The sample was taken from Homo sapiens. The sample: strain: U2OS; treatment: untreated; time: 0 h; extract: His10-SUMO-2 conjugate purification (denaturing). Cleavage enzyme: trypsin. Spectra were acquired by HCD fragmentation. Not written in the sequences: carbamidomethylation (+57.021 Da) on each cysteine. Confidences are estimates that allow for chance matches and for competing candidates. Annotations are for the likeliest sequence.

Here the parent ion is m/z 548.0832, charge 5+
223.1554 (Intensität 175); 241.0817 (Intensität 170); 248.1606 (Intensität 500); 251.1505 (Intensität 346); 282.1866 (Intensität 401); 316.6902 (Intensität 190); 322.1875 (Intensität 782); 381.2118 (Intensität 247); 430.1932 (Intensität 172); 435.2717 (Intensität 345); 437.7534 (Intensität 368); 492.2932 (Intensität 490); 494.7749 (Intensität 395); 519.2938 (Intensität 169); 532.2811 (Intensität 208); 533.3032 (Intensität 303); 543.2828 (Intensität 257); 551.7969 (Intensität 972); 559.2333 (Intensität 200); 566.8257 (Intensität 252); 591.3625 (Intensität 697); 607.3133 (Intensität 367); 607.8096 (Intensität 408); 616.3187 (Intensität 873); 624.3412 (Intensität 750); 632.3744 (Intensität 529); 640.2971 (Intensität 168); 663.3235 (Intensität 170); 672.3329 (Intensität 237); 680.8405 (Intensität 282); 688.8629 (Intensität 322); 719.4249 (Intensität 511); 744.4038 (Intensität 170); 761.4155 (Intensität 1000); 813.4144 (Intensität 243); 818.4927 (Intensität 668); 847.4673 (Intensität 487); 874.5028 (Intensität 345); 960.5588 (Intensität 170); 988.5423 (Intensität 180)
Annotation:
y2 +TK: 248.16
y4 +RE: 533.30
y5 +V: 632.37
y5 2+: 316.69
y6 +E: 761.42
y6 2+: 381.21
y7 +L: 874.50
y7 2+: 437.75
y8 +N: 988.54
y8 2+: 494.77
y9 2+ +N: 551.80
y10 2+ +E: 616.32
y11 2+ +E: 680.84
b3 +LAH: 322.19
b4 +L: 435.27
b5 +G: 492.29
b6 +V: 591.36
b7 +Q: 719.42
b8 +V: 818.49
b11 2+ +KGE: 566.83
b12 2+ +D: 624.34
b13 2+ +E: 688.86
y9-NH3 2+: 543.28
y10-H2O 2+: 607.31
y10-NH3 2+: 607.81
int. HL-CO: 223.16
int. HL: 251.15
int. KGED: 430.19
Proposed peptides:
- LAHLGVQVKGEDEEENNLEVRETK 0.99
Modifications: none; Matched intensity: 82%; Protein match: Dolichyl-diphosphooligosaccharide--protein glycosyltransferase subunit 1 (RPN1, P04843); Organism: Homo sapiens; Residues whose order the peaks leave open: L1-H3, K9-E11, R21-E22, T23-K24